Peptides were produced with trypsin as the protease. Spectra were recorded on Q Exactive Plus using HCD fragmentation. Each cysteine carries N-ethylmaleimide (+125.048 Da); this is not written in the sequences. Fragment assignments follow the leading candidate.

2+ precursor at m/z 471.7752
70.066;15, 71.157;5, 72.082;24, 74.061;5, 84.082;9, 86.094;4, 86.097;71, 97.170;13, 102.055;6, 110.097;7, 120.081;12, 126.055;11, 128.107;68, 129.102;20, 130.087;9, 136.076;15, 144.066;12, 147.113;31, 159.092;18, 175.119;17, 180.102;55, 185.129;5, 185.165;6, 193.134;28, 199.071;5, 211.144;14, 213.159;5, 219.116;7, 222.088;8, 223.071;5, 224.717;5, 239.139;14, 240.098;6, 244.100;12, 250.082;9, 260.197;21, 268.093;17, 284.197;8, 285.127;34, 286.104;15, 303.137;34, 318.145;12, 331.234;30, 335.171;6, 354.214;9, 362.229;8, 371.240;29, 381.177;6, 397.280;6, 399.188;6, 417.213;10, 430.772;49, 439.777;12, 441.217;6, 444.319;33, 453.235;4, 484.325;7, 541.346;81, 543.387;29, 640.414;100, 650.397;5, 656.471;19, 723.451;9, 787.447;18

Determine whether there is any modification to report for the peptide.
Yes, the peptide has acetylation on the N-terminus and oxidation on M2.

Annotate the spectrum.
70.066 → P immonium
72.082 → V immonium
86.097 → L/I immonium
128.107 → a1
175.119 → y1
211.144 → internal-LP
239.139 → b2-CH4SO
285.127 → b2-H2O
303.137 → b2
354.214 → y3-NH3
371.240 → y3
439.777 → prec-CH4SO 2+
441.217 → b4-H2O
484.325 → y4
541.346 → y5
640.414 → y6
723.451 → y7-CH4SO
787.447 → y7

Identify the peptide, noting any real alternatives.
(ac)-LM(ox)VGLPVR
Assignment confidence: probable, 85%

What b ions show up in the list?
b2.

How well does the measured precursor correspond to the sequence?
-1.0 ppm, based on a calculated m/z of 471.7757.